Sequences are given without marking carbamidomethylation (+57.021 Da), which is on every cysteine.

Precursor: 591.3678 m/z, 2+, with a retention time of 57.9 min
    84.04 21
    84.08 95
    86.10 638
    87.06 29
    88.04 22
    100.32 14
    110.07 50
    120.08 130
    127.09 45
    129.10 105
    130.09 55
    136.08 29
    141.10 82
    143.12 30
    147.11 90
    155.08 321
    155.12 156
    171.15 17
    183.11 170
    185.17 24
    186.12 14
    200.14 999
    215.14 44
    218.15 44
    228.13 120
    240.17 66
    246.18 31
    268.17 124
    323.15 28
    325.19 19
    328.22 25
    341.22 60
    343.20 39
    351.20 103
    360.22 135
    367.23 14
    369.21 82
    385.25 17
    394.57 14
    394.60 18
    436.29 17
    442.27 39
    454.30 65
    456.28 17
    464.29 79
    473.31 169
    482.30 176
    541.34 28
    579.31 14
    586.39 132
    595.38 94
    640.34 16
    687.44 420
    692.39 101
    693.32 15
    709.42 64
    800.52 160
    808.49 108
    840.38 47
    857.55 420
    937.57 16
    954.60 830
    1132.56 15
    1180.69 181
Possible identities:
- NIPGITLINVK (confidence 99%)
Mass error: +2.6 ppm
Backbone bonds with an ion: 9 of 10
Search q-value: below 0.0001
Fragment assignments:
84.08 immonium K-NH3
86.10 immonium L/I
87.06 a1
127.09 internal-PG-CO
129.10 y1-H2O
130.09 y1-NH3
147.11 y1
155.08 internal-PG
200.14 a2
215.14 internal-IT
228.13 b2
246.18 y2
268.17 internal-IPG
325.19 b3
328.22 internal-ITL
341.22 internal-LIN
343.20 y3-NH3
360.22 y3
369.21 internal-PGIT
385.25 internal-GITL
442.27 internal-TLIN
456.28 y4-NH3
473.31 y4
482.30 internal-PGITL
579.31 b6-NH3
586.39 y5
595.38 internal-PGITLI
687.44 y6
692.39 b7-NH3
709.42 b7
800.52 y7
857.55 y8
937.57 y9-NH3
954.60 y9
Likely co-fragmented peptide: GHQMPAAFLVVASGLDKHGLDAK, charge 4, m/z 591.32; its peaks: y2 218.15, b3 323.15, y6 640.34, b7 693.32, b8 840.38

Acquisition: organism=Schistosoma mansoni. Digestion was done with trypsin.